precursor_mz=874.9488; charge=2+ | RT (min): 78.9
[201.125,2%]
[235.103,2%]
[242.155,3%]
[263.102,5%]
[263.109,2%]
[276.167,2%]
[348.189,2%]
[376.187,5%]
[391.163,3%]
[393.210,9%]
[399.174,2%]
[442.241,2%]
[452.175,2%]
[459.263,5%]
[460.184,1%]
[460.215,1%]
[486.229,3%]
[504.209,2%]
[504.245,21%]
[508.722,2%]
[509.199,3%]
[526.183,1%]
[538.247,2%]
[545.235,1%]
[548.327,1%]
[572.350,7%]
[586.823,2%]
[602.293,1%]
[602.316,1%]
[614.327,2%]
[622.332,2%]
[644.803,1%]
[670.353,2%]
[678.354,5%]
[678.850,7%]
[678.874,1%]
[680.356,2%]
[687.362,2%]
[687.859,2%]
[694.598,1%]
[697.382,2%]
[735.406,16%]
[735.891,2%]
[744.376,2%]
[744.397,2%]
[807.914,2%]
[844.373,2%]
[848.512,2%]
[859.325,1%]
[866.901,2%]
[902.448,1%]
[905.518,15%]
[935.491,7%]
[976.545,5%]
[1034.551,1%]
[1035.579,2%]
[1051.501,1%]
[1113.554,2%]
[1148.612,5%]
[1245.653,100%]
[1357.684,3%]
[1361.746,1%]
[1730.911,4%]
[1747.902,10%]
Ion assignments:
* 235.103 = a(2)
* 263.102 = b(2)
* 348.189 = a(3)
* 376.187 = b(3)
* 442.241 = y(4)-NH3
* 459.263 = y(4)
* 486.229 = b(4)-H2O
* 504.245 = b(4)
* 572.350 = y(5)
* 614.327 = y(12)-H2O²⁺
* 678.354 = y(13)-H2O²⁺
* 678.850 = y(13)-NH3²⁺
* 687.362 = y(13)²⁺
* 687.859 = y(13)²⁺+i
* 735.406 = y(6)
* 844.373 = b(8)
* 848.512 = y(7)
* 905.518 = y(8)
* 976.545 = y(9)
* 1148.612 = y(11)
* 1245.653 = y(12)
Top candidate: FDIQPGDAGLYINGLR (prob. 0.99)
Mods: none | Chemical formula: C79H121N21O24 | Share of listed intensity explained: 68% | Bond coverage: 10 of 15 | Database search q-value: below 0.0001 | Protein: UDP-glucose ceramide glucosyltransferase-like 1 (UGGT2, A0AAA9RVW3) | Protein positions: 368-383 | Organism: Bos taurus | Stretches of unproven order: F1-D2, G6-D7, N13-R16

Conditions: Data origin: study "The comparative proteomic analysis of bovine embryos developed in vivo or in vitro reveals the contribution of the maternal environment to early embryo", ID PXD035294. Biological source: Bos taurus. Sample conditions: material: pool of 4 embryos; time: 8-12 cell stage. The peptides result from digestion with trypsin. Instrument | timsTOF.